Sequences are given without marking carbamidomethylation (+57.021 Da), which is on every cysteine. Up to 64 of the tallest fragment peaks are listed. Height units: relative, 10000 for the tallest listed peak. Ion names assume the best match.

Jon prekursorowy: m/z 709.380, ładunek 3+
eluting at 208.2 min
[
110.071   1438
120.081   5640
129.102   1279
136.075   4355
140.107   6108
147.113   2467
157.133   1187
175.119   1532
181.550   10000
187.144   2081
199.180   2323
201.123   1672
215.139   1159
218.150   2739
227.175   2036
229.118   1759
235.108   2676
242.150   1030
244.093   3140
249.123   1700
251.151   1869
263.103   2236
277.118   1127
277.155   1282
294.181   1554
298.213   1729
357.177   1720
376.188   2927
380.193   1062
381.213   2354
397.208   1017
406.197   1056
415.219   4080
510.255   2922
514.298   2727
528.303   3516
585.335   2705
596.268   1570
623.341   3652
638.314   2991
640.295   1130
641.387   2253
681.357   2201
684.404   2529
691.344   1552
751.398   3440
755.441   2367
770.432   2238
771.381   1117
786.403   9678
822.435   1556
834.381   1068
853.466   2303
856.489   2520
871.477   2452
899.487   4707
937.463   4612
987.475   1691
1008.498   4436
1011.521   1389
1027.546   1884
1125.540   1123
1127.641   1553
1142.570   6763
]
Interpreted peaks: y1 = 147.113 | y2 = 218.150 | y3 = 381.213 | y4 = 510.255 | y5 = 623.341 | y6 = 786.403 | y7 = 899.487 | y8 = 1027.546 | y9 = 1142.570 | b3 = 415.219 | b4 = 528.303 | b5 = 641.387 | b6 = 770.432 | b7 = 871.477 | y1-H2O = 129.102 | y2-NH3 = 201.123 | y9-NH3 = 1125.540 | b3-H2O = 397.208 | b7-H2O = 853.466 | internal IDQ = 357.177 | internal YLE = 406.197 | imm Y = 136.075
Match: TEK(prop)LLETIDQLYLEYAK
Confidence: 0.90
PTMs: propionylation on K3
Cleavages seen: 14 of 16
Protein: Alpha-actinin-1 (ACTN1, P12814)
Species: Homo sapiens
Stretches of unproven order: T1-K3

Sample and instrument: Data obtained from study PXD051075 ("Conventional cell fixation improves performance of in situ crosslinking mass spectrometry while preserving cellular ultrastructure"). The study's record names Escherichia coli and Homo sapiens. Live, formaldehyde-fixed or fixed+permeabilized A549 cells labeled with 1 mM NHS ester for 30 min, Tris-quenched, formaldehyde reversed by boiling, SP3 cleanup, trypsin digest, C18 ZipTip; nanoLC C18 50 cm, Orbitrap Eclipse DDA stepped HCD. Conditions of this sample: strain: A549; material: cells; treatment: 4% formaldehyde fixation; dose: 1 mM labeling reagent; time: 30 min labeling; medium: Ham's F-12K with 10% FBS. The proteins underwent trypsin digestion. Which instrument and fragmentation? Orbitrap Eclipse and HCD.